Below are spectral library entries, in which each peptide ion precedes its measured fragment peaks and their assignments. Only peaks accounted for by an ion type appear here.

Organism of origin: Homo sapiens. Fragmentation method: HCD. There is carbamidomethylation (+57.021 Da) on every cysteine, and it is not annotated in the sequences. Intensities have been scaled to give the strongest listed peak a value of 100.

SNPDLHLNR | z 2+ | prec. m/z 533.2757
110.07 12 H immonium
174.09 3 a2
175.12 12 y1
185.06 7 b2-17
185.09 7 internal-PD-28
202.08 21 b2
213.09 27 internal-PD
251.15 10 internal-LH
270.16 9 y4^2
289.16 8 y2
326.17 10 internal-PDL
326.70 13 y5^2
384.21 8 y6^2
397.13 5 b4-17
402.25 25 y3
423.73 11 y7-18^2
432.74 100 y7^2
463.23 5 internal-PDLH
524.76 7 precursor-17^2
539.31 34 y4
652.39 39 y5
767.42 22 y6
864.47 49 y7
Posterior probability: 0.99

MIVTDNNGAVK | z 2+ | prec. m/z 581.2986
129.10 2 y1-18
147.11 3 y1
173.13 1 internal-VT-28
201.12 3 internal-VT
217.14 100 a2
245.13 41 b2
246.18 1 y2
344.20 4 b3
374.24 4 y4
409.70 1 y8^2
459.24 1 y9^2
488.28 3 y5
602.32 10 y6
717.35 15 y7
801.37 3 y8-17
818.40 56 y8
899.45 4 y9-18
917.47 77 y9
1030.54 6 y10
Posterior probability: 0.99

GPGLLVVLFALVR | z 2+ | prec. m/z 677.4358
120.08 13 F immonium
127.09 7 a2
155.08 10 b2
175.12 19 y1
185.17 15 internal-LV-28
199.18 4 internal-LL-28
212.10 29 b3
213.16 19 internal-LV
227.18 4 internal-LL
297.19 57 a4
325.19 23 b4
326.25 9 internal-LLV
387.27 6 y3
410.28 31 a5
438.27 25 b5
458.31 14 y4
509.35 14 a6
537.34 15 b6
605.38 42 y5
636.41 6 b7
718.46 53 y6
817.53 87 y7
916.60 100 y8
1029.69 74 y9
1199.78 13 y11
Posterior probability: 0.99

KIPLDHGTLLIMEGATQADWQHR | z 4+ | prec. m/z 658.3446
110.07 17 H immonium
175.12 43 y1
230.11 21 internal-GAT
312.18 33 y2
318.11 22 internal-MEG
326.17 17 internal-PLD
440.24 18 y3
521.25 20 y8^2
544.83 24 b10^2
585.28 22 y10^2
626.32 100 y4
649.81 15 y11^2
715.32 17 y12^2
741.34 58 y5
812.38 67 y6
940.44 35 y7
1041.49 40 y8
1169.55 28 y10
Posterior probability: 0.99

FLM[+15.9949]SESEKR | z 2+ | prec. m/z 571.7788
120.08 79 F immonium
175.12 39 y1
233.16 88 a2
261.16 31 b2
303.21 35 y2
409.70 31 y7-64^2
432.70 12 y7-18^2
441.70 62 y7^2
466.24 12 y8-64^2
498.24 48 y8^2
519.29 32 y4
539.78 53 precursor-64^2
648.33 11 y5
735.36 100 y6
818.39 70 y7-64
882.39 77 y7
Posterior probability: 0.99

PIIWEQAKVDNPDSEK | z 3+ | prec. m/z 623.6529
101.07 9 Q immonium
102.06 10 E immonium
129.10 45 y1-18
147.11 13 y1
159.09 21 W immonium
183.15 100 a2
211.14 66 b2
230.08 15 internal-DN
300.17 12 internal-IW
324.23 10 b3
363.19 13 y3
615.80 5 y11^2
680.32 13 y12^2
689.31 9 y6
773.36 54 y13^2
804.34 15 y7
829.90 63 y14^2
886.45 22 y15^2
903.40 16 y8
1031.50 9 y9
Posterior probability: 0.99